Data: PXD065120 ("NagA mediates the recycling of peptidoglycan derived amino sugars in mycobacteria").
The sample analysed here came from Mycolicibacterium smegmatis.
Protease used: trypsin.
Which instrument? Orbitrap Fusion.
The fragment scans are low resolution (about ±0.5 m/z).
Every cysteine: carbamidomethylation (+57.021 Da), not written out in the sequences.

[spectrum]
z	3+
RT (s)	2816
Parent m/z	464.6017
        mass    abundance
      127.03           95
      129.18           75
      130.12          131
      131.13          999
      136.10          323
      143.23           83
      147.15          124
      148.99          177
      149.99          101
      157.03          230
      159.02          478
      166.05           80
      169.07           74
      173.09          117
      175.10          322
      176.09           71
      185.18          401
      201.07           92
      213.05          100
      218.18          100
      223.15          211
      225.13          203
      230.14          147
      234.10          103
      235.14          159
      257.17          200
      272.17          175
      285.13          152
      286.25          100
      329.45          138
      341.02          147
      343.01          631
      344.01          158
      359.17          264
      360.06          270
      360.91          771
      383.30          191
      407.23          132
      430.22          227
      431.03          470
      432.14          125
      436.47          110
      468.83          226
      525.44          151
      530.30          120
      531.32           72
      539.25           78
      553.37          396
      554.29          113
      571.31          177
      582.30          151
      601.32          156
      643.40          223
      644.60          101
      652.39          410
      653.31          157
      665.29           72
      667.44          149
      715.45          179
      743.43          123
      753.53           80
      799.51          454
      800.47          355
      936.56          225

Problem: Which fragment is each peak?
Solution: 175.10 y(1) +R; 383.30 y(3) +AH; 553.37 y(5) +GI; 652.39 y(6) +V; 799.51 y(7) +F; 936.56 y(8) +H; 468.83 y(8)^2+; 525.44 y(9)^2+ +L; 159.02 b(2) +SA; 230.14 b(3) +A; 131.13 a(2); 554.29 y(5) isotope; 653.31 y(6) isotope

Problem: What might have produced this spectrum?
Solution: SAALLHFVGIAHR
Match probability: 0.99

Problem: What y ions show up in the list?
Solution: y1, y3, y5, y6, y7, y8 and y9.